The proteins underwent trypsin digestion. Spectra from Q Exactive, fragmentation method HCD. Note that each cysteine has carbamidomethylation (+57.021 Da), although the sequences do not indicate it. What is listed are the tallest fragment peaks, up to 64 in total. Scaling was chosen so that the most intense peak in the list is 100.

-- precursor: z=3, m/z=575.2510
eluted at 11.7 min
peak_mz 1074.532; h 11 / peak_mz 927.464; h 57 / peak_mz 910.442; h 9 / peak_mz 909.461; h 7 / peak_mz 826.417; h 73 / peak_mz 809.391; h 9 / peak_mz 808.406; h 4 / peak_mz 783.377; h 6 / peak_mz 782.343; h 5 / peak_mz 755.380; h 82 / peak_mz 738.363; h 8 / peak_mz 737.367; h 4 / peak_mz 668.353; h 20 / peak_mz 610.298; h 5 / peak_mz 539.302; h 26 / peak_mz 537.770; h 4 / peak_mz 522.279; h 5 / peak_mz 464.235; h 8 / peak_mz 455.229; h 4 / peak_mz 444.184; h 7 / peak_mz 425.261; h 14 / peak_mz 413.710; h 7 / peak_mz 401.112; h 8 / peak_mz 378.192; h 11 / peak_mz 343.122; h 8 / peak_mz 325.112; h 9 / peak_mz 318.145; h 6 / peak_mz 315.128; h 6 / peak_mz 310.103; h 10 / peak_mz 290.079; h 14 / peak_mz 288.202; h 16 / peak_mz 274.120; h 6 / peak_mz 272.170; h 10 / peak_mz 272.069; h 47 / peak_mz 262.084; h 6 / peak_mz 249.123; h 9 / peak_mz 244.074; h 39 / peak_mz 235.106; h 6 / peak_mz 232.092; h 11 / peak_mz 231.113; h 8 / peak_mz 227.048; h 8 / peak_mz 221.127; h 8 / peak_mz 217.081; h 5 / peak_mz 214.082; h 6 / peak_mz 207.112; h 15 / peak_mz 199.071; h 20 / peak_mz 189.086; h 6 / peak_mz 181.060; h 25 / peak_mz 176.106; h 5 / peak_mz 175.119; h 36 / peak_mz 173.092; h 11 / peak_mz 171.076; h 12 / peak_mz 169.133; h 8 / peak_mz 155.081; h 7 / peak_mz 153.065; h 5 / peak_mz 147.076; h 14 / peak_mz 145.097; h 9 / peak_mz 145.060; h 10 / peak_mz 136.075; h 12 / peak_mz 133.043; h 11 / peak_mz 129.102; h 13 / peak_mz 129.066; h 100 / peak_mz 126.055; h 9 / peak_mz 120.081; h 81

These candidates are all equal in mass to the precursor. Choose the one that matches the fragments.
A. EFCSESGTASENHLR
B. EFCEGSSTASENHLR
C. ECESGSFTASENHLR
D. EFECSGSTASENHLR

C, which is ECESGSFTASENHLR. b and y ions matched in the spectrum: 11 for A, 11 for B, 14 for C and 11 for D.

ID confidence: firm
Marked peaks: [(120.081, "Imm-F"), (133.043, "Imm-C(cam)"), (145.060, "internal SG"), (145.097, "internal TA-CO"), (155.081, "internal TA-H2O"), (173.092, "internal TA"), (175.119, "y1"), (189.086, "internal ES-CO"), (199.071, "internal ES-H2O"), (207.112, "internal SF-CO"), (214.082, "internal SGS-H2O"), (217.081, "internal ES"), (221.127, "internal FT-CO"), (231.113, "internal FT-H2O"), (232.092, "internal SGS"), (235.106, "internal SF"), (249.123, "internal FT"), (262.084, "a2"), (272.069, "b2-H2O"), (288.202, "y2"), (290.079, "b2"), (378.192, "y6²⁺"), (401.112, "b3-H2O"), (413.710, "y7²⁺"), (425.261, "y3"), (455.229, "y8-H2O²⁺"), (464.235, "y8²⁺"), (522.279, "y4-NH3"), (537.770, "y9²⁺"), (539.302, "y4"), (668.353, "y5"), (737.367, "y6-H2O"), (755.380, "y6"), (808.406, "y7-H2O"), (809.391, "y7-NH3"), (826.417, "y7"), (909.461, "y8-H2O"), (910.442, "y8-NH3"), (927.464, "y8"), (1074.532, "y9")]